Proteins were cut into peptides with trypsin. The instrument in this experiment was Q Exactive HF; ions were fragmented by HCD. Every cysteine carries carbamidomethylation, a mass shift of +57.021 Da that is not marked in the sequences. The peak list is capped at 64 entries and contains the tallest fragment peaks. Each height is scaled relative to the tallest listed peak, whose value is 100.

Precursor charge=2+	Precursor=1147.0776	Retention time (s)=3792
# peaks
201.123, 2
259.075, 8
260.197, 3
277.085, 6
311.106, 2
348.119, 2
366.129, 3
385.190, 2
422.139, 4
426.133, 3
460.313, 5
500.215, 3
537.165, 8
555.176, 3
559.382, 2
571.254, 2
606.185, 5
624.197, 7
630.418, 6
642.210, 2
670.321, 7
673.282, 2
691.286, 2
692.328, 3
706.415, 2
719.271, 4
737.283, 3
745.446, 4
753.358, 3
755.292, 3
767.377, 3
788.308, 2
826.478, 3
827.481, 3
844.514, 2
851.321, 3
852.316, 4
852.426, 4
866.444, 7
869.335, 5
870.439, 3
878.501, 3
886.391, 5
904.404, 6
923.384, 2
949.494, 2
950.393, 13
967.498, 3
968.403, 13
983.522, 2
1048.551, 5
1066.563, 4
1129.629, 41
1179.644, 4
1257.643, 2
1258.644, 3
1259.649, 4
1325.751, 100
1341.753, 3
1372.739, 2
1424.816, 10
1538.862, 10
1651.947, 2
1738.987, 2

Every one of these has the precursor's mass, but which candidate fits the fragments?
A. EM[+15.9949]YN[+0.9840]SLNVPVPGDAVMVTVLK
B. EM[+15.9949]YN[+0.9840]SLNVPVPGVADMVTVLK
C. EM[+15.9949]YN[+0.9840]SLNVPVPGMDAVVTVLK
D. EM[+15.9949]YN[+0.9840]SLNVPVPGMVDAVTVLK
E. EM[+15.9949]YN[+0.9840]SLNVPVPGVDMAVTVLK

The answer is D, EM[+15.9949]YN[+0.9840]SLNVPVPGMVDAVTVLK.

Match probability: 99%
Fragment assignments: {"y2": 260.197, "y4": 460.313, "y5": 559.382, "y6": 630.418, "y7": 745.446, "y8": 844.514, "y11": 1129.629, "y13": 1325.751, "y14": 1424.816, "y15": 1538.862, "y16": 1651.947, "y16^2+": 826.478, "y17": 1738.987, "b2": 277.085, "b4": 555.176, "b5": 642.210, "b6": 755.292, "b7": 869.335, "b8": 968.403, "y8-17": 827.481, "b2-18": 259.075, "b3-18": 422.139, "b4-18": 537.165, "b5-18": 624.197, "b6-18": 737.283, "b7-18": 851.321, "b7-17": 852.316, "b8-64": 904.404, "b8-18": 950.393, "internal SL": 201.123, "internal M[+15.9949]Y": 311.106, "internal YN[+0.9840]S-18": 348.119, "internal YN[+0.9840]S": 366.129, "internal VPGM": 385.190, "internal M[+15.9949]YN[+0.9840]": 426.133, "internal PGMVD": 500.215, "internal PGMVDA": 571.254}